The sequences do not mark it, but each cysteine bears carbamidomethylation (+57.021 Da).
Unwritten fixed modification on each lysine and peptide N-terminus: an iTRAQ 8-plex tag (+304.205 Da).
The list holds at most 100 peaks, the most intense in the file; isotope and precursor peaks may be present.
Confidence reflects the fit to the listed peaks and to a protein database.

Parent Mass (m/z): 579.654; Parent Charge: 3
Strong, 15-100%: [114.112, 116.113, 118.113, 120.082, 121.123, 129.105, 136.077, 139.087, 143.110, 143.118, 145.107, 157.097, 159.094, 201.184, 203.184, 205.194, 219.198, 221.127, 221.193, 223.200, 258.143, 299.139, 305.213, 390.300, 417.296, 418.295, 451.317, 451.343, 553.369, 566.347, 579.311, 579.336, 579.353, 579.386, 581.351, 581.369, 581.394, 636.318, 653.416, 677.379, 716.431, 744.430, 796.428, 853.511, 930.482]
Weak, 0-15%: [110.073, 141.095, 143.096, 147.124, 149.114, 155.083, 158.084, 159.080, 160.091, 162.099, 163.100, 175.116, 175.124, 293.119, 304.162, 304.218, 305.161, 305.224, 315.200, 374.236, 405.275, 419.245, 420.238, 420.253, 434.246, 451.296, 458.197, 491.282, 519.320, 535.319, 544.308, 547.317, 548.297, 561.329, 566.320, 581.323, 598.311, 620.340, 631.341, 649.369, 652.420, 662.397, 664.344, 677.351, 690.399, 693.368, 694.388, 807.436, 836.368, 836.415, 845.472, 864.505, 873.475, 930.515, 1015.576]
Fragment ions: 114.112 [tag reporter]; 116.113 [tag reporter]; 118.113 [tag reporter]; 136.077 [imm. Y]; 305.213 [whole tag]; 390.300 [a1]; 418.295 [b1]; 451.317 [y1]; 553.369 [a2]; 566.347 [y2]; 581.369 [b2]; 677.379 [y3-NH3]; 716.431 [a3]; 744.430 [b3]; 845.472 [a4]; 864.505 [y5]; 873.475 [b4]; 930.482 [b5]
Ranking: {"LYYEGLQDK": 0.99}
Mods: only the fixed ones; Chemical formula: C66[13C]14H125N17[15N]2O23; Share of listed intensity explained: 37%; Bond coverage: 7 of 8; From protein: Hepatocyte growth factor-regulated tyrosine kinase substrate (HGS, A0ABI7ZP91); Location: 466-474; Species: Felis catus; Measured neutral mass: 1735.940 Da; Order not shown by the fragments: L6-Q7

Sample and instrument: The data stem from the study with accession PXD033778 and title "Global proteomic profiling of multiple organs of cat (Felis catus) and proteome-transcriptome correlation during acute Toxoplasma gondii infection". The sample was prepared from Felis catus. The protein sample was treated with trypsin for digestion. Spectrometer: TripleTOF 5600.